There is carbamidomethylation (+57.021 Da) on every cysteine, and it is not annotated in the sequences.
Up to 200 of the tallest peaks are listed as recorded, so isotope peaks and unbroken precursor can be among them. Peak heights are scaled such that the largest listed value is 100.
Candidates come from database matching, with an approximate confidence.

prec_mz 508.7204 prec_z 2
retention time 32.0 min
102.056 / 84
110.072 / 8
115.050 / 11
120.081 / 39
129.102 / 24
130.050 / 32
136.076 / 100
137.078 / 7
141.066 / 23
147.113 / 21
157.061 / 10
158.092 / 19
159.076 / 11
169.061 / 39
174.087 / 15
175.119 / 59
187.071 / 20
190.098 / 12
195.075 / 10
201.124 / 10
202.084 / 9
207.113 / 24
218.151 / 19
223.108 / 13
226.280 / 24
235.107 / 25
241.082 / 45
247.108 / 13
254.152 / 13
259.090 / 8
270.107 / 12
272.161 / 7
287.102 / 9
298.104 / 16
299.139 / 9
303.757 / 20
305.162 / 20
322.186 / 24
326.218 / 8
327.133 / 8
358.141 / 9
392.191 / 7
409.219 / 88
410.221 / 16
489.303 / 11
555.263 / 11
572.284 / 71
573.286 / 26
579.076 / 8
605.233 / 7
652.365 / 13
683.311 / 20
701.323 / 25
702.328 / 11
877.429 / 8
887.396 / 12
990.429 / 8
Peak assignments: 175.12: y1 +R, 322.19: y2 +F, 409.22: y3 +S, 572.28: y4 +Y, 701.32: y5 +E, 887.40: y7 +GE, 187.07: b2 +EG, 158.09: y1-NH3, 305.16: y2-NH3, 392.19: y3-NH3, 555.26: y4-NH3, 683.31: y5-H2O, 169.06: b2-H2O, 298.10: b3-H2O, 102.06: a1, 159.08: a2, 207.11: int(SF-CO), 235.11: int(SF), 241.08: int(EE-H2O), 259.09: int(EE), 120.08: imm. F, 136.08: imm. Y, 137.08: imm. Y M+1, 410.22: y3 M+1, 573.29: y4 M+1, 702.33: y5 M+1
Candidate peptides: {"EGEEYSFR": "high"}
Elemental formula: C44H61N11O17
Monoisotopic mass: 1015.4247 Da
Precursor mass error: +1.5 ppm
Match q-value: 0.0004
Protein match: Bent, isoform F (bt, D1YSG0)
Position in protein: 6525-6532
Residues the ladder does not order: none

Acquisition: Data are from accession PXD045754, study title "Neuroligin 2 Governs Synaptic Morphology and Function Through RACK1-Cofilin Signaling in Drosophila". Species sampled: Drosophila melanogaster. The study asks how Drosophila Neuroligin 2 (DNlg2) controls F-actin assembly at the neuromuscular junction. Mass spectrometry was used to find DNlg2-interacting proteins. One experiment used GFP-Trap pull-down of EGFP-tagged DNlg2 against a GFP-only control. The other used GST pull-downs of the extracellular and intracellular DNlg2 fragments incubated with adult fly head lysate. Conditions of this sample: extract: affinity pull-down. Digestion enzyme: trypsin. Spectra from Q Exactive, fragmentation method HCD.